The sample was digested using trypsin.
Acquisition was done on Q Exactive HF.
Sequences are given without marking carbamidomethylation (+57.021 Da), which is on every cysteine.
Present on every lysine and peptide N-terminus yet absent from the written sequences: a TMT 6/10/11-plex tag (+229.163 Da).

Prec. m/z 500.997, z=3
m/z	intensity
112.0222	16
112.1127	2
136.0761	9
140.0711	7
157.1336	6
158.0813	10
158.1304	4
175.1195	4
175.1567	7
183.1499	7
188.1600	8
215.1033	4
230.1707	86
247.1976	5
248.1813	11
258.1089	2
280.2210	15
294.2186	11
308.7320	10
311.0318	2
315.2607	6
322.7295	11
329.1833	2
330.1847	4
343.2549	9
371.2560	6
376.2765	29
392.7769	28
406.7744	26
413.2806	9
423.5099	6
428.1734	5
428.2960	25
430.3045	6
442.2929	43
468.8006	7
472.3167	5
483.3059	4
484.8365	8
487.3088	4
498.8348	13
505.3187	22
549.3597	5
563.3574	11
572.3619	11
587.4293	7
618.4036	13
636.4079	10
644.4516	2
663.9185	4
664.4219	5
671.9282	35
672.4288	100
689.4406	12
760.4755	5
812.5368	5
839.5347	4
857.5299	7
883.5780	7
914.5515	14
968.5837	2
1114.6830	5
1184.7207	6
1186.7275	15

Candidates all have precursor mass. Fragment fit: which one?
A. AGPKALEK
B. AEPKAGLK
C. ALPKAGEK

A, which is AGPKALEK.

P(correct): 95%
Fragment annotation:
m/z 230.1707: whole tag
m/z 376.2765: y1
m/z 406.7744: b4^2
m/z 442.2929: b5^2
m/z 487.3088: y2-18
m/z 498.8348: b6^2
m/z 505.3187: y2
m/z 563.3574: b7^2
m/z 618.4036: y3
m/z 689.4406: y4
m/z 812.5368: b4
m/z 883.5780: b5